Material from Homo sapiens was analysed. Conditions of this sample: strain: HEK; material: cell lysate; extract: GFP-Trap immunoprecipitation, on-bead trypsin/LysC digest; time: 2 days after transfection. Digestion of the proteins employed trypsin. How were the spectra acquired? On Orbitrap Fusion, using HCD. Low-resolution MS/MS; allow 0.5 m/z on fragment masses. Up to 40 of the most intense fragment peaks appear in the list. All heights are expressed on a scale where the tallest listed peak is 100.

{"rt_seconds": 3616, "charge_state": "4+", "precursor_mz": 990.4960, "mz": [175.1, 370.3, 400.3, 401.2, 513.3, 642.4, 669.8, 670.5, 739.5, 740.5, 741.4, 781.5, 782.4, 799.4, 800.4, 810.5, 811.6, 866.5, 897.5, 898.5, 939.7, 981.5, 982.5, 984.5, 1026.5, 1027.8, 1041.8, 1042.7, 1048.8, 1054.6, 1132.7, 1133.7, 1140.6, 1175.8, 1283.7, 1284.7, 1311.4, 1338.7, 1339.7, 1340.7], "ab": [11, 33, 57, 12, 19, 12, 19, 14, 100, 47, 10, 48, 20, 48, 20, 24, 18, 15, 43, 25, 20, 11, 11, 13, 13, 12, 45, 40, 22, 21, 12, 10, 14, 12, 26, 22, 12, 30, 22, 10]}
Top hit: TGPSGQSLAPPPPPYRQPPGVPNGPSSPTNESAPELPQR (0.90)
Mods: none
Formula: C173H268N50O57
Mass error: -1.5 ppm
Intensity explained: 74%
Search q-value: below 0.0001
Protein match: WAS/WASL-interacting protein family member 2 (WIPF2, Q8TF74)
Residues: 241-279
Species: Homo sapiens
Precursor neutral mass: 3957.955 Da
Stretches of unproven order: T1-A9, P10-Q17, P18-V21, P22-G24, P25-S27, P28-T29, P37-Q38
Assigned peaks: 739.5 y6, 400.3 y3, 799.4 b9, 781.5 b9-H2O, 740.5 y6 M+1, 1041.8 b21^2+, 897.5 y8, 370.3 y6^2+, 1338.7 y12, 898.5 y8 M+1, 810.5 y7, 1339.7 y12 M+1, 1054.6 y30^3+, 800.4 b9 M+1, 939.7 y18^2+, 669.8 y12^2+, 513.3 y4, 866.5 b17^2+, 1140.6 y10, 1026.5 y9, 642.4 y5, 401.2 y3 M+1, 1175.8 b24^2+, 1311.4 b27^2+, 175.1 y1